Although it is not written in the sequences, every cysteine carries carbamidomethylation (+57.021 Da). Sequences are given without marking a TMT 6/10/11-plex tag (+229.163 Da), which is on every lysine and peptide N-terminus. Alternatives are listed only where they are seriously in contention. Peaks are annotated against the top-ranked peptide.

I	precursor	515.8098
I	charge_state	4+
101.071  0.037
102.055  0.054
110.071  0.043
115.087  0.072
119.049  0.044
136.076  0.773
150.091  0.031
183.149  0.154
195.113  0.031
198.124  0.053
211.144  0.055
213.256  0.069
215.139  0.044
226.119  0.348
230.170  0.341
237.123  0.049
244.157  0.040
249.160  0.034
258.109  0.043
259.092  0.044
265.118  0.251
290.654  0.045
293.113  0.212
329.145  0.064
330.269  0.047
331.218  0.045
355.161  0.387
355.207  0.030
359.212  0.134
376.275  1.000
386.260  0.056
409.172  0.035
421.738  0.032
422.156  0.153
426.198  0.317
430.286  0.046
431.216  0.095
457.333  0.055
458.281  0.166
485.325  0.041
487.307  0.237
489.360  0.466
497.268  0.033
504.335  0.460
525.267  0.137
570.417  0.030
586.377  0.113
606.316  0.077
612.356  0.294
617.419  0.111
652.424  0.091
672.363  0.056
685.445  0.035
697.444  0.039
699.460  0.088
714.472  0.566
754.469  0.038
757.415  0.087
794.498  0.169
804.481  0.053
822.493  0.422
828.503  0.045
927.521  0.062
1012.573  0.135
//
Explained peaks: 376.275 [y1] | 504.335 [y2] | 617.419 [y3] | 714.472 [y4] | 359.212 [b1] | 458.281 [b2] | 612.356 [b4] | 822.493 [b6] | 244.157 [y2-NH3++] | 697.444 [y4-NH3] | 804.481 [b6-H2O] | 331.218 [a1] | 430.286 [a2] | 487.307 [a3] | 794.498 [a6] | 329.145 [int QEA] | 355.161 [int PQE] | 426.198 [int PQEA] | 525.267 [int PQEAV] | 101.071 [imm(Q)] | 102.055 [imm(E)] | 230.170 [whole tag]
Putative IDs:
* EVGPPLPQEAVPLQK (firm, 99%)
Mods: only the fixed ones; Precursor mass error: +0.9 ppm; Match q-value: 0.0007; Species: Homo sapiens; Measured neutral mass: 2059.210 Da; Order not shown by the fragments: G3-P4, P5-L6, P7-V11

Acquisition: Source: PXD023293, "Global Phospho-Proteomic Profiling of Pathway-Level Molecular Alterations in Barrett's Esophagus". Source organism: Homo sapiens. Experimental condition: material: esophageal biopsy; multiplexed: Barrett's esophagus, paired adjacent normal and non-Barrett's control biopsies. Digestion of the proteins employed trypsin. Acquisition was done on Q Exactive HF-X. The software merged each recognised isotope cluster into one peak at charge 1.